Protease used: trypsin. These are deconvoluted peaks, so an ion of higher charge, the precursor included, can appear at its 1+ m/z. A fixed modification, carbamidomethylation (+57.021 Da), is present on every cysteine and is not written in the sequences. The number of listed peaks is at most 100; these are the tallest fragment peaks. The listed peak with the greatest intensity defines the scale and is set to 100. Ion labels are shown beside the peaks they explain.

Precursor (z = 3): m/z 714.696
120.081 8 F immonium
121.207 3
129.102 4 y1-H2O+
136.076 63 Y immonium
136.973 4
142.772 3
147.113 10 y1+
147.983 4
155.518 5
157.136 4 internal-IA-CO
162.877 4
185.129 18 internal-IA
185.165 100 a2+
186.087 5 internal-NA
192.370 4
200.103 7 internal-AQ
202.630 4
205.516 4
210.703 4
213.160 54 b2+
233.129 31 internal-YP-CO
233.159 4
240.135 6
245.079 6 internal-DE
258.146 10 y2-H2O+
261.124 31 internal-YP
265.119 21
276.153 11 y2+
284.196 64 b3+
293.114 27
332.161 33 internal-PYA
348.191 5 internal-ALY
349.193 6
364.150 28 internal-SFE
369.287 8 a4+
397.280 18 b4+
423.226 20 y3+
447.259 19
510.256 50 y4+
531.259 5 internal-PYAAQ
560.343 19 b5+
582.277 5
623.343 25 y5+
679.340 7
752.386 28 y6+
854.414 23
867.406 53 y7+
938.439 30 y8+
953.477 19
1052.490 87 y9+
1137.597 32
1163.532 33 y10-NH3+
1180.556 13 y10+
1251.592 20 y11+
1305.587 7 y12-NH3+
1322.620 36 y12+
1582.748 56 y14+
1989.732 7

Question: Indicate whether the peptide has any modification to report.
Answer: None.

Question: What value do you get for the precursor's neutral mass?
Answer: The m/z less the proton mass (1.00728), all multiplied by 3, is 2141.066 Da.

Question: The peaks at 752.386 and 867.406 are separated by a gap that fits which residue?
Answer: Spacing 115.020 -> aspartate (D), residue mass 115.027.

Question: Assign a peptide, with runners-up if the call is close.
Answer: VIALYPYAAQNADELSFEK
Assignment confidence: 99%

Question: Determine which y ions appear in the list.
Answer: y1, y2, y3, y4, y5, y6, y7, y8, y9, y10, y11, y12 and y14.

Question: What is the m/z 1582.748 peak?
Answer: That peak, m/z 1582.748, is y14+: the last 14 residues (PYAAQNADELSFEK), charge 1+.

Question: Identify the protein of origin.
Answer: Intersectin-1-like isoform X1 (LOC113491637, A0A7E5V896, Trichoplusia ni), residues 1099 to 1117.

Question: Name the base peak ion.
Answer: The signal at m/z 185.165 is annotated a2+: the first 2 residues (VI), charge 1+, minus CO.